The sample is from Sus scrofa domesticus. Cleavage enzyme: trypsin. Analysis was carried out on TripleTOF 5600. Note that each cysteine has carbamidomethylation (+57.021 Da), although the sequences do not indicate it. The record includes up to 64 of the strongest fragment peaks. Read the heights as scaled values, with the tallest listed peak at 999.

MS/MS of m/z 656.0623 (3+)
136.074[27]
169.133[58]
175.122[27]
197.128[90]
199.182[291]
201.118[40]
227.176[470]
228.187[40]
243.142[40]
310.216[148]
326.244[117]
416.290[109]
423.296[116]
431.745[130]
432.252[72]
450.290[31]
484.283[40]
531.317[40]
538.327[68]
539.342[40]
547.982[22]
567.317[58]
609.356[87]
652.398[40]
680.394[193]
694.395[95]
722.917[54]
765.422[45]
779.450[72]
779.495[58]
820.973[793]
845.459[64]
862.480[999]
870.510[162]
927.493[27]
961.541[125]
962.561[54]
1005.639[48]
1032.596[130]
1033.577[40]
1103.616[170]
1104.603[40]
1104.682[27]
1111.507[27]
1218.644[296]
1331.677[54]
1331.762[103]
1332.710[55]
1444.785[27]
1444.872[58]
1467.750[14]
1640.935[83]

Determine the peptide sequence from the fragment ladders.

Precursor m/z 656.0623, charge 3+, neutral mass 1965.165 Da.

y ladder (C-terminus first), start = water + proton (19.018):
y1 175.122: +156.104 = R
y3 416.290: +241.168 = a gap consistent with K + L/I
y4 531.317: +115.027 = D
y5 694.395: +163.078 = Y
y6 765.422: +71.027 = A
y7 862.480: +97.058 = P
y8 961.541: +99.061 = V
y9 1032.596: +71.055 = A
y10 1103.616: +71.020 = A
y11 1218.644: +115.028 = D
y? 1640.935: +422.291 = a gap of unknown composition
What is left from the last y ion to MH+: 325.24 = a gap of unknown composition

b ladder as read from the N-terminus, with a proton (1.007) as the base:
b2 227.176: +226.169 = a gap consistent with L/I + L/I
b3 326.244: +99.068 = V
b4 423.296: +97.052 = P
b? 1005.639: +582.343 = a gap of unknown composition

Given the precursor mass, the b ion at 423.296 and the y ion at 1218.644 break bonds that are 325.24 apart: a gap of unknown composition

So far the sequence reads {226.169}VP{325.24}DAAVPAYD{241.168}R, with masses in place of the unread parts.

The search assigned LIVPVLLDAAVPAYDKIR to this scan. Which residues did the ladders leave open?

LI accounts for the 226.169 gap (calc. 226.168).
VLL accounts for the 325.24 gap (calc. 325.237).
KI accounts for the 241.168 gap (calc. 241.179).
Its calculated mass is 1965.166 Da, and the precursor gives 1965.165.

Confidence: 99%
Fragment ions: [(862.48, "y(7)+"), (820.97, "y(15)++"), (227.18, "b(2)+"), (1218.64, "y(11)+"), (199.18, "a(2)+"), (1103.62, "y(10)+"), (870.51, "y(16)++"), (431.75, "y(7)++"), (1032.60, "y(9)+"), (961.54, "y(8)+"), (326.24, "b(3)+"), (423.30, "b(4)+"), (416.29, "y(3)+"), (694.40, "y(5)+"), (197.13, "int. VP"), (609.36, "int. PVLLDA"), (1640.94, "y(15)+"), (538.33, "int. PVLLD"), (845.46, "y(7)-NH3+"), (169.13, "int. VP-CO"), (722.92, "y(13)++"), (1005.64, "b(10)+"), (765.42, "y(6)+"), (531.32, "y(4)+"), (136.07, "imm. Y"), (175.12, "y(1)+"), (1104.68, "b(11)+")]